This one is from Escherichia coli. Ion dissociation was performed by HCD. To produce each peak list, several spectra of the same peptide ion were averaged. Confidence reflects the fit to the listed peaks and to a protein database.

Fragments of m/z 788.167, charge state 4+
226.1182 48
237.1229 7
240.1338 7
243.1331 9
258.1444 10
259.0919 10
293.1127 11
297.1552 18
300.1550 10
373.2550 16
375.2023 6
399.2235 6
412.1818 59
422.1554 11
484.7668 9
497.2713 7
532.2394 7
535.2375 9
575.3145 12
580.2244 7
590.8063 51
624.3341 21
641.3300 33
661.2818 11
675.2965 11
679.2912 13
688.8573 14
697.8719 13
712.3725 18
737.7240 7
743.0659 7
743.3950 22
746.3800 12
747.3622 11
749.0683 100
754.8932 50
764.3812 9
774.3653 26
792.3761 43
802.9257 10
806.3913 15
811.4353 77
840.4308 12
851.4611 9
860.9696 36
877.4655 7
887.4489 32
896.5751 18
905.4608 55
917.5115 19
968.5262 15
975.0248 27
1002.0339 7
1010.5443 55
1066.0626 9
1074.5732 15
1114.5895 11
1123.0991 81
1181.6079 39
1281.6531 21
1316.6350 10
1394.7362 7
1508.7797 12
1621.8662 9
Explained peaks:
226.12	internal-PQ
240.13	b3-H2O
243.13	internal-EL
258.14	b3
259.09	internal-EE
293.11	internal-YE
297.16	internal-PQA
300.16	internal-ADL
373.26	y3
399.22	internal-ADLV
412.18	internal-PQAD
422.16	internal-YEE
484.77	y8 2+
532.24	b5-H2O
535.24	internal-YEEL
575.31	y5
590.81	y10 2+
624.33	internal-PQADLV
641.33	y11 2+
661.28	b6-H2O
679.29	b6
697.87	y12 2+
712.37	y6
746.38	y13-NH3 2+
749.07	y20 3+
754.89	y13 2+
764.38	a7
774.37	b7-H2O
792.38	b7
802.93	y14-NH3 2+
811.44	y14 2+
840.43	y7
860.97	y15 2+
877.47	a8
887.45	b8-H2O
905.46	b8
917.51	y16 2+
968.53	y8
975.02	y17 2+
1002.03	y18-NH3 2+
1010.54	y18 2+
1066.06	y19-NH3 2+
1074.57	y19 2+
1114.59	y20-NH3 2+
1123.10	y20 2+
1281.65	y11
1316.64	b12
1394.74	y12
1508.78	y13
1621.87	y14
Best candidate: VGTYEELIPQADLVINLTPDKQHSDVVR, 99%
Calculated monoisotopic mass: 3148.6404 Da
Intensity explained: 87%
Bonds covered: 19 of 27
Source protein: Ketol-acid reductoisomerase (NADP(+)) (ilvC, P05793)
Location: 89-116
Stretches of unproven order: V1-T3, Y4-E6, P19-D20, S24-D25, V26-R28